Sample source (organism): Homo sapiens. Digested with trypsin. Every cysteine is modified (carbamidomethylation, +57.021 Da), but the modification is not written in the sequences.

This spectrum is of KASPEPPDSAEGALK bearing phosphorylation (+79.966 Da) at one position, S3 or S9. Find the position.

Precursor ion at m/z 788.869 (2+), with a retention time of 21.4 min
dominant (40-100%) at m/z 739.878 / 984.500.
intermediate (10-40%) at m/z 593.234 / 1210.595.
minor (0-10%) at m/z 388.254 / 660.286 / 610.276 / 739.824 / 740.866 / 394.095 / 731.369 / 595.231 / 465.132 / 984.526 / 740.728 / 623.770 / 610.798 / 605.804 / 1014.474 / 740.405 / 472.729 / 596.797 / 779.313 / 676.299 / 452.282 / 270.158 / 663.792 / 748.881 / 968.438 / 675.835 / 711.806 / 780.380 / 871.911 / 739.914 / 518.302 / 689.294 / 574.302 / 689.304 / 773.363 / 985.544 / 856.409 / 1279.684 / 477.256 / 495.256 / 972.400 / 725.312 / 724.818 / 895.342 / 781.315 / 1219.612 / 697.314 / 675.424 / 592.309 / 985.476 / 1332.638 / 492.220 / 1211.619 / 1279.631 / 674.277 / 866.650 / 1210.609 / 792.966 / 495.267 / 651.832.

Modification site S3, peptide KAS(+79.97)PEPPDSAEGALK. Fits S3, not S9: b(5) at 593.234, y(10) at 984.500 and y(12) at 1210.595.

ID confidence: 99%
Assigned peaks: precursor-H3PO4^2+ at 739.88, y(10) at 984.50, b(5) at 593.23, y(12) at 1210.60, y(4) at 388.25, b(13)-H3PO4^2+ at 610.28, y(12)^2+ at 605.80, y(12)-H2O^2+ at 596.80, y(14)-H3PO4^2+ at 675.84, y(13)^2+ at 689.30, y(8)-NH3 at 773.36, b(5)-H3PO4 at 495.26, y(14)^2+ at 724.82, b(6)-H3PO4 at 592.31, b(14)-H3PO4 at 1332.64, y(13)-H3PO4 at 1279.63